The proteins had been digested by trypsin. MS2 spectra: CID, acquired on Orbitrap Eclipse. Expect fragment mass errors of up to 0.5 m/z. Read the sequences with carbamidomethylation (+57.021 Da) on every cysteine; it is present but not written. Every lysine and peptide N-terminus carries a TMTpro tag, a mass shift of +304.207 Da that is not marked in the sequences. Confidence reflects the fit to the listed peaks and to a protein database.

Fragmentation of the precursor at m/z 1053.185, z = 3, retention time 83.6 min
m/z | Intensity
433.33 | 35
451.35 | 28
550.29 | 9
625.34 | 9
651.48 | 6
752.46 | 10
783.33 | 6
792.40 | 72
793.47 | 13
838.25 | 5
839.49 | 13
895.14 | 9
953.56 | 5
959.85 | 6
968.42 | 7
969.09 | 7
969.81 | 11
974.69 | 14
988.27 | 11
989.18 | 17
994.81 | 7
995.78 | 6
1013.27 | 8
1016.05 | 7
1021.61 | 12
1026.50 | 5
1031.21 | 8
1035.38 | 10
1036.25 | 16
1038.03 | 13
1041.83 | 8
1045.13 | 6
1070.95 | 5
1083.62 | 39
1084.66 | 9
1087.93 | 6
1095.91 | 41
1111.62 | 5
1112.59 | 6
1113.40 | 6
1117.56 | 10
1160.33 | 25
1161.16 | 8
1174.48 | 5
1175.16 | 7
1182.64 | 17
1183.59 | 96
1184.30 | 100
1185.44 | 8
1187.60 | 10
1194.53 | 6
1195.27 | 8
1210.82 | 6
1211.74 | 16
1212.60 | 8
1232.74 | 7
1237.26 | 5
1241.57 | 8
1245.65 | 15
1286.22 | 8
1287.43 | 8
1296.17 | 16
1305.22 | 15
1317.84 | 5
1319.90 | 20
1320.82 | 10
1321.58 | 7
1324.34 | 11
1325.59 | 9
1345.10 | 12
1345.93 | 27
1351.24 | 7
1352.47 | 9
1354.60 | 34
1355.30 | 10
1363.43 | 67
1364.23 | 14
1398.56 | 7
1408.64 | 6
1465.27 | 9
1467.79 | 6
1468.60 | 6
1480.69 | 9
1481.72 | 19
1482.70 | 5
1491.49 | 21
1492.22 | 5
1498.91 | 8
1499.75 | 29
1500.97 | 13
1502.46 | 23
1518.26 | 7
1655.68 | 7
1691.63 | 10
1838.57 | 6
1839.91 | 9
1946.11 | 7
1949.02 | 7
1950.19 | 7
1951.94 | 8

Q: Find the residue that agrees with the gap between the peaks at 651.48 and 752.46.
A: Observed 100.98, residue mass 101.05, matched to threonine (T).

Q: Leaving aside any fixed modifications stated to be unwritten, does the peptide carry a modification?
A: Nope.

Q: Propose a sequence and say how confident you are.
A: QPFDPENTEEAEFHVDESTTVK (very high, 99%)

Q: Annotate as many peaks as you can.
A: 433.33 -> b1, 451.35 -> y1, 651.48 -> y3, 752.46 -> y4, 792.40 -> b4, 793.47 -> b4 isotope, 839.49 -> y5, 1038.03 -> b15^2, 1083.62 -> y7, 1084.66 -> y7 isotope, 1095.91 -> b16^2, 1160.33 -> b17^2, 1182.64 -> y8, 1183.59 -> y18^2, 1194.53 -> b18-H2O^2, 1241.57 -> y19^2, 1345.10 -> b21-H2O^2, 1354.60 -> b21^2, 1363.43 -> y21^2

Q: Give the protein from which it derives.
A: Alpha-1-antitrypsin 1-4 (Serpina1d, Q00897), residues 214 to 235.

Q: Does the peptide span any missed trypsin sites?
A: No.

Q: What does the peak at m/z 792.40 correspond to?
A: m/z: 792.40 | Ion: b4 | Description: the first 4 residues (QPFD), charge 1+

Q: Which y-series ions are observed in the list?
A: y1, y3, y4, y5, y7, y8, y18, y19 and y21.